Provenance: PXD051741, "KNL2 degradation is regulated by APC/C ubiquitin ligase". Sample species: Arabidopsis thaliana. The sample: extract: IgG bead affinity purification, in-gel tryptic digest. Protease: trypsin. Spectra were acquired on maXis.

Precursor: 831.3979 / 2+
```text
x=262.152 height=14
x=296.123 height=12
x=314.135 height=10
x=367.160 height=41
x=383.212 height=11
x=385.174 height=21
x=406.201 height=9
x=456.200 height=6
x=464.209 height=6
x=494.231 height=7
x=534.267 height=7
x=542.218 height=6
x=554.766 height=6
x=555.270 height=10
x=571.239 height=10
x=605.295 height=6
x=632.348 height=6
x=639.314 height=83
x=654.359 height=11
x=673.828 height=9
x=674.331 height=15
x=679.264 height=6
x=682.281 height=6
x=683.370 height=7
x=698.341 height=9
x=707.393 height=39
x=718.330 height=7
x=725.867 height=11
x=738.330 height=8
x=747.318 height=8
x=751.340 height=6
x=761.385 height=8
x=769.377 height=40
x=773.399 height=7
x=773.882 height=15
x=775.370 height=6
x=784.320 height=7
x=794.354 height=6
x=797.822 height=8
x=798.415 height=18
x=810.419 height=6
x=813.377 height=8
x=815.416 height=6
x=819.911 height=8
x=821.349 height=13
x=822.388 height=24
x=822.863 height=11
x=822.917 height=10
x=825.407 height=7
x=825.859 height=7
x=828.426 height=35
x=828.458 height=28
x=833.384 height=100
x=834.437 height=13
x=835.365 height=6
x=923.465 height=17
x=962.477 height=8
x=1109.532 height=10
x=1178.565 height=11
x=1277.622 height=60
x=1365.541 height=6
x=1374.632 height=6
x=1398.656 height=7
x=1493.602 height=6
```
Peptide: DPTAPAGETDPNLHAR
Assignment confidence: 90%
Mods: none; Molecular formula: C69H108N22O26; Theoretical neutral mass: 1660.7805 Da; Share of listed intensity explained: 39%; Bonds covered: 7 of 15; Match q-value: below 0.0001; Observed mass: 1660.781 Da
Fragment annotation: b3-H2O (296.123); b3 (314.135); b4-H2O (367.160); y3 (383.212); b4 (385.174); b5-H2O (464.209); y10++ (555.270); internal PAGETD (571.239); y12++ (639.314); y6 (707.393); y15++ (773.882); prec-H2O++ (822.388); y8 (923.465); y10 (1109.532); y12 (1277.622)